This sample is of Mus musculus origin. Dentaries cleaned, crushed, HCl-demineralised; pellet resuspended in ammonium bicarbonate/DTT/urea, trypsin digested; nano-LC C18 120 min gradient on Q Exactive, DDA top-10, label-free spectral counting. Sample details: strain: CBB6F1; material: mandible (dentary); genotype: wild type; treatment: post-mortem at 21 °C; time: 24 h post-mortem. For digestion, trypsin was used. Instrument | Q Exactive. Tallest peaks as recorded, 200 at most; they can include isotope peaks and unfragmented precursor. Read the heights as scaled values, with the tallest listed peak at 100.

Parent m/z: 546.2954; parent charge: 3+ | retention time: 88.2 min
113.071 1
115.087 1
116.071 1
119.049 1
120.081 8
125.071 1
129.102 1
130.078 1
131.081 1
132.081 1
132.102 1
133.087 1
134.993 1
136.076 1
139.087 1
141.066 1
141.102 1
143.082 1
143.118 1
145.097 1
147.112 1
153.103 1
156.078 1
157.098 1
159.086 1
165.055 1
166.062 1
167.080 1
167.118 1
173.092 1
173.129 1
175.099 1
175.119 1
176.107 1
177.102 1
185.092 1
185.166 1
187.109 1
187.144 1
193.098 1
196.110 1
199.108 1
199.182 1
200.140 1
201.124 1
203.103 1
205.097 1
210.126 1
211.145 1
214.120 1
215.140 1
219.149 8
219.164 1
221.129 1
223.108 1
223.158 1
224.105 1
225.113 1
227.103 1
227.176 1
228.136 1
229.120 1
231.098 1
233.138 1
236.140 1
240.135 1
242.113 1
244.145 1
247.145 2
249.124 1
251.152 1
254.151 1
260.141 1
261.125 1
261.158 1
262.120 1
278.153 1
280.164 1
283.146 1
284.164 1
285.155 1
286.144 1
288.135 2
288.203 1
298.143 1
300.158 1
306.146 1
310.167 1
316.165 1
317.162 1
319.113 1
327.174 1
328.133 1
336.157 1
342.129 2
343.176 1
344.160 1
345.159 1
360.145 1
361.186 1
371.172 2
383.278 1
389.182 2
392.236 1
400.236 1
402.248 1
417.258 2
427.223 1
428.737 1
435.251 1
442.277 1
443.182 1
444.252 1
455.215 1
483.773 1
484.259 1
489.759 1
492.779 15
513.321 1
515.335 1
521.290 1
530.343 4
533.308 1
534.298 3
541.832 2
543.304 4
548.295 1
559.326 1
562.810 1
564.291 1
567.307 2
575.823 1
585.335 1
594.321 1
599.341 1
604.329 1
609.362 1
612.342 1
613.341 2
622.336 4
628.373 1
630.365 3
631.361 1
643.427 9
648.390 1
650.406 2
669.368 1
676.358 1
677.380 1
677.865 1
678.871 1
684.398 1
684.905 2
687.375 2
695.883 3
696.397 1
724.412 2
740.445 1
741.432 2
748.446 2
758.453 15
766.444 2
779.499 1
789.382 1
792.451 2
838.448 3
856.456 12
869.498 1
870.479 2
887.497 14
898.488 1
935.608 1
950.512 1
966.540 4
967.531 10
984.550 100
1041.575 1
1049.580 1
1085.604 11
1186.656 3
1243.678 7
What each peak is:
* 147.112 = y1
* 261.158 = y2
* 417.258 = y3
* 530.343 = y4
* 643.427 = y5
* 758.453 = y6
* 887.497 = y7
* 444.252 = y7++
* 984.550 = y8
* 492.779 = y8++
* 1085.604 = y9
* 543.304 = y9++
* 1186.656 = y10
* 1243.678 = y11
* 622.336 = y11++
* 247.145 = b2
* 129.102 = y1-H2O
* 400.236 = y3-NH3
* 513.321 = y4-NH3
* 740.445 = y6-H2O
* 741.432 = y6-NH3
* 870.479 = y7-NH3
* 435.251 = y7-H2O++
* 966.540 = y8-H2O
* 967.531 = y8-NH3
* 483.773 = y8-H2O++
* 534.298 = y9-H2O++
* 219.149 = a2
* 177.102 = int(FG-CO)
* 185.092 = int(TT-H2O)
* 199.108 = int(TP)
* 199.182 = int(IL-CO)
* 201.124 = int(DI-CO)
* 203.103 = int(TT)
* 205.097 = int(FG)
* 227.103 = int(PE)
* 227.176 = int(IL)
* 229.120 = int(DI)
* 288.135 = int(FGT-H2O)
* 300.158 = int(TTP)
* 306.146 = int(FGT)
* 342.129 = int(PED)
* 383.278 = int(ILR)
* 443.182 = int(TPED)
* 455.215 = int(PEDI)
* 120.081 = immonium F
Plausible peptides: {"FVFGTTPEDILRNK": "99%"}
Molecular formula: C75H117N19O22; Explained intensity: 75%; Cleavages seen: 12 of 13; Organism: Mus musculus; Stretches of unproven order: F1-V2